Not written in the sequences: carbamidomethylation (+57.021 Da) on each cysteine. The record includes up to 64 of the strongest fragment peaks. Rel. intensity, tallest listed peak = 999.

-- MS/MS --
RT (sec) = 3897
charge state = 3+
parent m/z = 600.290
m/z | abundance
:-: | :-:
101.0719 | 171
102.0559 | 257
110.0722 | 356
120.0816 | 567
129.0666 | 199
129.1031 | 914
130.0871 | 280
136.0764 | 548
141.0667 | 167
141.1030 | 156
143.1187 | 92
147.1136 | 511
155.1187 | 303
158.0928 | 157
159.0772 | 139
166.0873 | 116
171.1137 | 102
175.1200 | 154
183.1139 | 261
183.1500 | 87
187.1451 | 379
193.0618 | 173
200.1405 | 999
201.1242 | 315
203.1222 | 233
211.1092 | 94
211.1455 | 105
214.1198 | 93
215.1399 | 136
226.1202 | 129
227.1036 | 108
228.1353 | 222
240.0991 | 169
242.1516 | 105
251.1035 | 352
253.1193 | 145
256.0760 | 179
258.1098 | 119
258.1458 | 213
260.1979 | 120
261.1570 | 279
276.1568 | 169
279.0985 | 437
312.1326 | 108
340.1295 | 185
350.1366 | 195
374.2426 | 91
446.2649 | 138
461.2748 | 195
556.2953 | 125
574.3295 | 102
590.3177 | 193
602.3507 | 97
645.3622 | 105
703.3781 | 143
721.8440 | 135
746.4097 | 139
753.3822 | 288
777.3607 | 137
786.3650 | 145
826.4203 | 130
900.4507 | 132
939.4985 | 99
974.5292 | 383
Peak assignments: 147.1136 (y1 +K); 276.1568 (y2 +E); 446.2649 (y4 +GI); 574.3295 (y5 +Q); 645.3622 (y6 +A); 746.4097 (y7 +T); 974.5292 (y9 +DL); 556.2953 (y10 2+ +H); 721.8440 (y13 2+ +SDE); 786.3650 (y14 2+ +E); 228.1353 (b2 +NL); 129.1031 (y1-H2O); 130.0871 (y1-NH3); 258.1458 (y2-H2O); 777.3607 (y14-H2O 2+); 211.1092 (b2-NH3); 200.1405 (a2); 101.0719 (Q immonium); 102.0559 (E immonium); 110.0722 (H immonium)
Sequence: NLESDEHDLTAQGIEK (confidence 0.99)
Theoretical neutral mass: 1797.8381 Da; Backbone bonds with an ion: 10 of 15; Organism: Candida albicans; Order not shown by the fragments: N1-L2, S4-E6, D8-L9, G13-I14

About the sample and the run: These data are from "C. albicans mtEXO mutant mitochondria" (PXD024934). Sample organism: Candida albicans. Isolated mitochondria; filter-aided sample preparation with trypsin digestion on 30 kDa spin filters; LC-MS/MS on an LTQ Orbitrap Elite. Sample conditions: material: isolated mitochondria; extract: FASP trypsin digest. Protease: trypsin. Instrument: LTQ Orbitrap Elite (fragmentation by HCD).